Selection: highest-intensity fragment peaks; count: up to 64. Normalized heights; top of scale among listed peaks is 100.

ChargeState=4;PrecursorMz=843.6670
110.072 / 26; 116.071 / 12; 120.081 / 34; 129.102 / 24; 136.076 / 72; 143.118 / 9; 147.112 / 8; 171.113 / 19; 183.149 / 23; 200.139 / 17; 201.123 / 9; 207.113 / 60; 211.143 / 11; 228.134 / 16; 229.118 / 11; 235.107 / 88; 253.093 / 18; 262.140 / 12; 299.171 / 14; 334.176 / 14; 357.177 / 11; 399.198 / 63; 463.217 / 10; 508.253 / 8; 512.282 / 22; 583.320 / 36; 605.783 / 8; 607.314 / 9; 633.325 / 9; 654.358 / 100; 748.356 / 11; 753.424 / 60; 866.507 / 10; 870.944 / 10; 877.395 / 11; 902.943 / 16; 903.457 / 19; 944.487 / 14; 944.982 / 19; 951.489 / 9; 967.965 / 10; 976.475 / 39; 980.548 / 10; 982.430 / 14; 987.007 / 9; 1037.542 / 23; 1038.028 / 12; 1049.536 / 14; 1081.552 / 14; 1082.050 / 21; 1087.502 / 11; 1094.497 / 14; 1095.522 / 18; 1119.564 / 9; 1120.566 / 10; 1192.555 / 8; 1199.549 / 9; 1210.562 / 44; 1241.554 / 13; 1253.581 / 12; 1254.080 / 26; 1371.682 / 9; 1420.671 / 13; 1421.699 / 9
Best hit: YAVEDFKEIDPIFGTM[+15.9949]KDFENLVAAIHDK (99%)
Modified residues: oxidation on M16
Monoisotopic mass: 3370.6431 Da
Backbone bonds with an ion: 17 of 28
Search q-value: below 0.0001
Organism: Mus musculus
Measured neutral mass: 3370.639 Da
Stretches of unproven order: Y1-A2, D5-I9, P11-I12, G14-K17, D18-E20
Labelled peaks: 110.072 (imm H), 120.081 (imm F), 129.102 (y1-H2O), 136.076 (imm Y), 143.118 (internal AV-CO), 147.112 (y1), 171.113 (internal AV), 183.149 (internal PI-CO), 200.139 (internal NL-CO), 201.123 (internal VE-CO), 207.113 (a2), 211.143 (internal PI), 228.134 (internal NL), 229.118 (internal VE), 235.107 (b2), 253.093 (internal HD), 262.140 (y2), 334.176 (b3), 357.177 (internal ENL), 399.198 (y3), 463.217 (b4), 512.282 (y4), 583.320 (y5), 605.783 (b10 2+), 654.358 (y6), 753.424 (y7), 866.507 (y8), 870.944 (y16-CH4SO 2+), 902.943 (y16 2+), 944.487 (y17-CH4SO 2+), 944.982 (y17-CH4SO 2+ isotope), 967.965 (y17-NH3 2+), 976.475 (y17 2+), 980.548 (y9), 1081.552 (y19 2+), 1082.050 (y19 2+ isotope), 1095.522 (b9), 1192.555 (b10-H2O), 1210.562 (b10), 1253.581 (b21 2+), 1254.080 (b21 2+ isotope), 1371.682 (y12), 1421.699 (b25-H2O 2+)

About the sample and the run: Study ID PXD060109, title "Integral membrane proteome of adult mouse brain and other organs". Derived from Mus musculus. The protease used was trypsin.